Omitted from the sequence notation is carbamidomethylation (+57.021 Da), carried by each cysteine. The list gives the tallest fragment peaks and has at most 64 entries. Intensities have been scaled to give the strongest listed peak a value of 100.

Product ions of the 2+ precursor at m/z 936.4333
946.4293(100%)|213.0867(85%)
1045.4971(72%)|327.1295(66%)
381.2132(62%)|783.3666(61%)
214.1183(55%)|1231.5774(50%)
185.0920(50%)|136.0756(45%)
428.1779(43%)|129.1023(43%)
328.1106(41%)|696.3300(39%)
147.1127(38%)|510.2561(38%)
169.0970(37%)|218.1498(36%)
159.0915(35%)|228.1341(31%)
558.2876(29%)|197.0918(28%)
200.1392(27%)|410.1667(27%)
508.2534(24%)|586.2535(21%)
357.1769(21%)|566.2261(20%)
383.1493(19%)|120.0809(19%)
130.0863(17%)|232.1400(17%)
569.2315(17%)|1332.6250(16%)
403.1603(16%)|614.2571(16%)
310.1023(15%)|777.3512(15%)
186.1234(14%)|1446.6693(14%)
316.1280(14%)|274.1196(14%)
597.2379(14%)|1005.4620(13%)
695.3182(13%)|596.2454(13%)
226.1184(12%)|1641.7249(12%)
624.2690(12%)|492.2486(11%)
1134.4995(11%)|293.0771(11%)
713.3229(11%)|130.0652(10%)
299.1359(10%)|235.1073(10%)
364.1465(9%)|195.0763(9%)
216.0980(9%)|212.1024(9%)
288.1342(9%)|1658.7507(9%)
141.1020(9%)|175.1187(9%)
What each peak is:
147.1127,y1
218.1498,y2
381.2132,y3
510.2561,y4
696.3300,y5
783.3666,y6
946.4293,y7
1045.4971,y8
1231.5774,y9
1332.6250,y10
1446.6693,y11
1658.7507,y13
214.1183,b2
129.1023,y1-H2O
130.0863,y1-NH3
200.1392,y2-H2O
492.2486,y4-H2O
1641.7249,y13-NH3
197.0918,b2-NH3
186.1234,a2
185.0920,int PD-CO
212.1024,int NP
213.0867,int PD
216.0980,int NT
235.1073,int YA
274.1196,int SW
288.1342,int TW
316.1280,int WE
327.1295,int NPD
403.1603,int SWE
428.1779,int PDNT
566.2261,int YSWE
614.2571,int PDNTW
713.3229,int PDNTWV
136.0756,Imm-Y
159.0915,Imm-W
Putative peptide: VNPDNTWVYSWEYAK
Estimated confidence: 0.99
Elemental formula: C88H118N20O26 | Calculated monoisotopic mass: 1870.8526 Da | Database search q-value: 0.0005 | Neutral mass: 1870.852 Da | Residues the ladder does not order: V1-N2, P3-D4

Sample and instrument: The study's record names Spodoptera frugiperda and Trichoplusia ni. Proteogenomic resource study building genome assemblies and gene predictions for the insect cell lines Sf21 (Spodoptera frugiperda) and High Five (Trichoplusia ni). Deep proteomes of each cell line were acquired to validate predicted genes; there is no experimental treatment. Sample conditions: strain: Sf21; material: cells; extract: tryptic peptides, high pH reversed-phase prefractionated; method: MaxQuant Andromeda peak list, HCD FTMS. The enzyme used for digestion was trypsin. The software merged each recognised isotope cluster into one peak at charge 1.